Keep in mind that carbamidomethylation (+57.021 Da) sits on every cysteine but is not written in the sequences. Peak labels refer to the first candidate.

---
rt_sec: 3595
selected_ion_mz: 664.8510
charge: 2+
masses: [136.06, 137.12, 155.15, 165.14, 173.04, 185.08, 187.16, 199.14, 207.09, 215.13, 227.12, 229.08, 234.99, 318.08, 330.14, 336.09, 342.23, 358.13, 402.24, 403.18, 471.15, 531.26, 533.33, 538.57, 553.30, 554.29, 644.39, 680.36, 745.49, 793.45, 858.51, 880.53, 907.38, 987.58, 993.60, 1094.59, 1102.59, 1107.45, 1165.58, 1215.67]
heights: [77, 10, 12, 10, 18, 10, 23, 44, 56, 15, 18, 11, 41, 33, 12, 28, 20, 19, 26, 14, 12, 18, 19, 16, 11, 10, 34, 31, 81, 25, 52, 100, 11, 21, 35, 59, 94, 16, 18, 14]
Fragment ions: 155.15 = y1+ | 207.09 = a2+ | 234.99 = b2+ | 318.08 = y2+ | 336.09 = b3+ | 402.24 = y3-NH3+ | 533.33 = y4+ | 680.36 = y5+ | 793.45 = y6+ | 880.53 = y7+ | 993.60 = y8+ | 1094.59 = y9+ | 1165.58 = y10+
What it could be:
  YATLSLFNTYK(+8.01) (prob. 99%)
Chemical formula: C57[13C]6H93N11[15N]2O18
Theoretical neutral mass: 1327.6904 Da
Error: -2.2 ppm
Share of listed intensity explained: 41%
Bond coverage: 9 of 10
Protein: Protein PRRC2C (PRRC2C, Q9Y520)
Taxon: Homo sapiens
Measured neutral mass: 1327.687 Da

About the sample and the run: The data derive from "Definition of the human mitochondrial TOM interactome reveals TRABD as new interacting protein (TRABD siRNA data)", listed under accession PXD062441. The sample originates from Homo sapiens. Experimental condition: strain: HEK293 Flp-In T-REx; material: whole cell lysate; medium: SILAC DMEM high glucose with 10% dialyzed FBS; time: 72 h after siRNA transfection; silac mix: TRABD siRNA versus non-targeting siRNA. Protease for the digest: trypsin. The spectra come from Orbitrap Ascend, and fragmentation was by HCD. Expect fragment mass errors of up to 0.5 m/z.